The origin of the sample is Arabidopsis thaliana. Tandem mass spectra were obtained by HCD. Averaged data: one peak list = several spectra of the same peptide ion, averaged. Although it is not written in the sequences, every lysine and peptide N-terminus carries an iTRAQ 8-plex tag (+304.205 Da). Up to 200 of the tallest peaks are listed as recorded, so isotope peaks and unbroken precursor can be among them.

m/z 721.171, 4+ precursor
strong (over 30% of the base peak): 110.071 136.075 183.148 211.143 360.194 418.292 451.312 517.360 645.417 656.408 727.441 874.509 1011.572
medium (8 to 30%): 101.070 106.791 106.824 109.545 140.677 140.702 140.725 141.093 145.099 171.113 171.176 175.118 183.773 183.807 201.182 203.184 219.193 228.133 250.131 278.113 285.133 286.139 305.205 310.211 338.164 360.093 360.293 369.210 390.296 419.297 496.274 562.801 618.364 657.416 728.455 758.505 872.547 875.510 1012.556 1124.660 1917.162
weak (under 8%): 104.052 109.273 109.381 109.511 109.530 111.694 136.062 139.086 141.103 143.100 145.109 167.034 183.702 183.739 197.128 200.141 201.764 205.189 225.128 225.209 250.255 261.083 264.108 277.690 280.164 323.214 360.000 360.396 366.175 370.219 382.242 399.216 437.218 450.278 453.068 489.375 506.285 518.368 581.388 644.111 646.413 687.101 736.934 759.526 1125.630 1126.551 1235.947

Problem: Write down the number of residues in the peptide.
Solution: A total of 23 residues.

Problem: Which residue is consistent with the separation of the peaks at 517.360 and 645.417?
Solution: Difference 128.057, in line with glutamine (Q) (residue mass 128.059).

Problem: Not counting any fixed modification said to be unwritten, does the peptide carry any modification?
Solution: No, nothing to report.

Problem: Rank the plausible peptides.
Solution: LVQLNYNIPLVADIHFAPTVALR
Estimated confidence: 0.99

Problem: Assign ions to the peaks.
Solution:
m/z 175.118: y1
m/z 656.408: y6
m/z 727.441: y7
m/z 874.509: y8
m/z 1011.572: y9
m/z 506.285: y9(2+)
m/z 1124.660: y10
m/z 418.292: b1
m/z 517.360: b2
m/z 645.417: b3
m/z 758.505: b4
m/z 872.547: b5
m/z 390.296: a1
m/z 489.375: a2
m/z 286.139: internal-VAD
m/z 310.211: internal-PLV
m/z 366.175: internal-DIH
m/z 369.210: internal-APTV
m/z 399.216: internal-LVAD
m/z 437.218: internal-ADIH
m/z 496.274: internal-PLVAD
m/z 101.070: Q immonium
m/z 110.071: H immonium
m/z 136.075: Y immonium
m/z 370.219: internal-APTV 13C
m/z 419.297: b1 13C
m/z 518.368: b2 13C
m/z 646.413: b3 13C
m/z 657.416: y6 13C
m/z 728.455: y7 13C
m/z 875.510: y8 13C

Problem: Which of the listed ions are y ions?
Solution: y1, y6, y7, y8, y9 and y10.

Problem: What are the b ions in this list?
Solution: b1, b2, b3, b4 and b5.

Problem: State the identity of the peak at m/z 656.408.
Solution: The ion y6 accounts for m/z 656.408: the last 6 residues (PTVALR), charge 1+.

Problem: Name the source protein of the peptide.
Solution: 4-hydroxy-3-methylbut-2-en-1-yl diphosphate synthase (ferredoxin), chloroplastic (ISPG, F4K0E8), residues 154 to 176.